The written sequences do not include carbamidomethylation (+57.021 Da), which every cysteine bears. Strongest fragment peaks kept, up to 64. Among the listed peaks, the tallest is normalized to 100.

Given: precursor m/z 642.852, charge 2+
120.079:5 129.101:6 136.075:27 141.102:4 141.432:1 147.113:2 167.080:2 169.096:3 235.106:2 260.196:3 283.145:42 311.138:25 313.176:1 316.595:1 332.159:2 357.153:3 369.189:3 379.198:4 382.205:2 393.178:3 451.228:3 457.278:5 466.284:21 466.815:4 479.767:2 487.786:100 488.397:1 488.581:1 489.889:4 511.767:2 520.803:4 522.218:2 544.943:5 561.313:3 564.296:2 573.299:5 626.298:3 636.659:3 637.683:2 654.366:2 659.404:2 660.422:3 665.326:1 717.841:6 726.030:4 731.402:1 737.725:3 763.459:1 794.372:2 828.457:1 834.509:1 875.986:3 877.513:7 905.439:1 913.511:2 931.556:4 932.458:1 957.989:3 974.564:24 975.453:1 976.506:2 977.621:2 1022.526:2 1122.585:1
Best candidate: YFPAFEK[+43.0058]VLK - 0.90
Chemical formula: C64H93N13O15; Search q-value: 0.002; Order not fixed by the main ion series: Y1-F2, A4-F5, E6-V8
Fragment ions: 147.11 = y1, 260.20 = y2, 659.40 = y5, 877.51 = y7, 974.56 = y8, 487.79 = y8²⁺, 311.14 = b2, 626.30 = b5, 129.10 = y1-H2O, 283.15 = a2, 141.10 = int(PA-CO), 169.10 = int(PA), 120.08 = immonium F, 136.08 = immonium Y

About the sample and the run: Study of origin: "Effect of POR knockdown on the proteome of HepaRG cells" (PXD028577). The biological source of the sample is Homo sapiens. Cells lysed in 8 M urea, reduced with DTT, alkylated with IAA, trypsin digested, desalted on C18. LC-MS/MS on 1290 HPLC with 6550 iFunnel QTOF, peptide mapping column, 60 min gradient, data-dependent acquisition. Sample conditions: strain: HepaRG; material: differentiated HepaRG cells. Protein digestion was performed with trypsin. Acquisition instrument: 6550 iFunnel Q-TOF LC/MS.